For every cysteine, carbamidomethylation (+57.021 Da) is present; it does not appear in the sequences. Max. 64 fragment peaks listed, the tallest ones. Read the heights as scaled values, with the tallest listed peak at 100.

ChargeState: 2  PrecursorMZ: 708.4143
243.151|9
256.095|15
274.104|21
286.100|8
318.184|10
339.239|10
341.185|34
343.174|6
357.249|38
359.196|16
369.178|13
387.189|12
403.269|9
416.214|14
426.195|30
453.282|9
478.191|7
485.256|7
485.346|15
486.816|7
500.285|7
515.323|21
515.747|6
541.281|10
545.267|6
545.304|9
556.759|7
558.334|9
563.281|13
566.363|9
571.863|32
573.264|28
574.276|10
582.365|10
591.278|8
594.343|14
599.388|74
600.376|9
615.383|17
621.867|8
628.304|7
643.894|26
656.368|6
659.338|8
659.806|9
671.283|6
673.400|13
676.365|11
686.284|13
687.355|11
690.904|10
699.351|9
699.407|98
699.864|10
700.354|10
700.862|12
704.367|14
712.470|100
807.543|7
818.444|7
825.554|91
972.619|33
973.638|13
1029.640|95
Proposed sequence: EGSIGFIINKPLK
ID confidence: secure, 99%
Other possibilities: none found
Formula: C66H110N16O18
Theoretical neutral mass: 1414.8184 Da
Share of listed intensity explained: 69%
Cleavages seen: 10 of 12
Neutral mass: 1414.814 Da
Fragment matches: 256.095 -> b3-H2O, 274.104 -> b3, 339.239 -> y3-H2O, 357.249 -> y3, 369.178 -> b4-H2O, 387.189 -> b4, 426.195 -> b5-H2O, 453.282 -> internal INKP, 485.346 -> y4, 486.816 -> y8^2, 515.323 -> y9^2, 563.281 -> a6, 571.863 -> y10^2, 573.264 -> b6-H2O, 582.365 -> y5-NH3, 591.278 -> b6, 599.388 -> y5, 615.383 -> y11^2, 643.894 -> y12^2, 676.365 -> a7, 699.407 -> p-H2O^2, 704.367 -> b7, 712.470 -> y6, 825.554 -> y7, 972.619 -> y8, 1029.640 -> y9

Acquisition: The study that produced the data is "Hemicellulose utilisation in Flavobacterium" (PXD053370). Sample: Flavobacterium sp. F52. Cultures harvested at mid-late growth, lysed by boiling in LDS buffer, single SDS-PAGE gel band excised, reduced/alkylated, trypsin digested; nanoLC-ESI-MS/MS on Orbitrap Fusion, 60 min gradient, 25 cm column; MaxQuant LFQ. Sample details: strain: DSM2064 (UW101); material: whole cells; medium: minimal A medium with xyloglucan. For digestion, trypsin was used. MS instrument: Orbitrap Fusion.